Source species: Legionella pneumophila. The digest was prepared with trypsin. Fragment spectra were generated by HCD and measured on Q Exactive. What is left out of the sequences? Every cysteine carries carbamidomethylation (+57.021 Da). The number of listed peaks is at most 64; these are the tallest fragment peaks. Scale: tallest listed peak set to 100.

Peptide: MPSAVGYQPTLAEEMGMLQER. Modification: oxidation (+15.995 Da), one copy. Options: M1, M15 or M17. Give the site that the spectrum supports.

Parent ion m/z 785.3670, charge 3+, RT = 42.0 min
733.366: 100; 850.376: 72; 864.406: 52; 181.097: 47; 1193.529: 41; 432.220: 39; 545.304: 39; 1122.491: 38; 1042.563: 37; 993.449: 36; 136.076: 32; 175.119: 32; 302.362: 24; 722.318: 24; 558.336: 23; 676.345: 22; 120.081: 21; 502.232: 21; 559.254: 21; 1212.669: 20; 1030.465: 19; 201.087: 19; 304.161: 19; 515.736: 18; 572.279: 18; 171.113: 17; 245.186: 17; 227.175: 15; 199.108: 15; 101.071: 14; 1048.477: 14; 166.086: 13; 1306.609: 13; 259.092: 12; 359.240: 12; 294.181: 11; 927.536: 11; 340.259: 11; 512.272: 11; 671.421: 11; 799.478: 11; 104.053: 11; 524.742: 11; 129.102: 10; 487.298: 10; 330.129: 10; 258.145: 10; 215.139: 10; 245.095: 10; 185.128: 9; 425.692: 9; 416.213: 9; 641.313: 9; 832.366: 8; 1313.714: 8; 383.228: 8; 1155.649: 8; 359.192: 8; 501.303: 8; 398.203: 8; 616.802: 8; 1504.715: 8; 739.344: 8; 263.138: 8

M1 is the modified position, so the peptide reads M[Oxidation]PSAVGYQPTLAEEMGMLQER. The site that agrees with b8+ at 850.376, y7+ at 864.406 and y10+ at 1193.529 is M1 and not M15. Judged by y6+ at 733.366, b8+ at 850.376 and y7+ at 864.406, the fit is to M1 and not to M17.

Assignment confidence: 0.98
Peak labels: imm Q (101.071) | imm M (104.053) | imm Y (136.076) | AV internal (171.113) | y1+ (175.119) | b2-CH4SO+ (181.097) | LA internal (185.128) | PT internal (199.108) | AE internal (201.087) | TL internal (215.139) | b2+ (245.095) | SAV internal (258.145) | EE internal (259.092) | y2+ (304.161) | AEE internal (330.129) | PTLA internal (383.228) | y3+ (432.220) | b5+ (502.232) | PTLAE internal (512.272) | y4+ (545.304) | b6+ (559.254) | PTLAEE internal (641.313) | y5+ (676.345) | b7+ (722.318) | y6+ (733.366) | b8-H2O+ (832.366) | b8+ (850.376) | y7+ (864.406) | y8+ (993.449) | b10-H2O+ (1030.465) | b10+ (1048.477) | y9+ (1122.491) | y10+ (1193.529) | y11+ (1306.609) | y13+ (1504.715)